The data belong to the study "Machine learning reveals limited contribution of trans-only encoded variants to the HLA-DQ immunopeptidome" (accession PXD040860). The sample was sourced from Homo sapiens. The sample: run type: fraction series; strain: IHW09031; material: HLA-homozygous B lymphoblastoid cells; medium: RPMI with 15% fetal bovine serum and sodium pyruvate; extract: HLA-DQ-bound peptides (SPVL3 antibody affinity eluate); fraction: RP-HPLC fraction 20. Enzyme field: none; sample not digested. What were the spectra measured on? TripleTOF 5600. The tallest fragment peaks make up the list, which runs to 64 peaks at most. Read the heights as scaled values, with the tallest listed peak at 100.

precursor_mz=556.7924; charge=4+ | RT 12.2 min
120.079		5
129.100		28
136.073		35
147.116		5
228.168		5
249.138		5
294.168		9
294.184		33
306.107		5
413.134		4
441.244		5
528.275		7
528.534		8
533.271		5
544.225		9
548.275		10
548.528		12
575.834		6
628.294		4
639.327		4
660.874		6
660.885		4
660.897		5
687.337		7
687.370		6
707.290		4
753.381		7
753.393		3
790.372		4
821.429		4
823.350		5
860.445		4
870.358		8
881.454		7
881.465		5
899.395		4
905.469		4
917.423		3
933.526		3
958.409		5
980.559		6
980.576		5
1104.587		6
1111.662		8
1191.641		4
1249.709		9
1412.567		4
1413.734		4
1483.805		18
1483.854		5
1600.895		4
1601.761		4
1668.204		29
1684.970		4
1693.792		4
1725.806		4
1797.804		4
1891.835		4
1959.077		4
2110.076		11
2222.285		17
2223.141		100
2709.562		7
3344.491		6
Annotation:
y1: 147.116
y2: 294.184
y6: 753.381
y7: 881.465
y7²⁺: 441.244
y8: 980.559
y10²⁺: 575.834
y11: 1249.709
y12²⁺: 660.885
y13: 1483.805
y18: 2110.076
y1-H2O: 129.100
b8-NH3: 958.409
imm F: 120.079
imm Y: 136.073
Rank 1: NPQTHYYAVAVVKKDTDFK - 0.99
Theoretical neutral mass: 2223.1324 Da
Matched intensity: 31%
Backbone bonds with an ion: 10 of 18
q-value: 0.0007
Protein: Serotransferrin (TF, Q29443)
Position in protein: 108-126
Neutral mass: 2223.140 Da
Order taken from the database: P2-Y6, A10-V11, K14-D17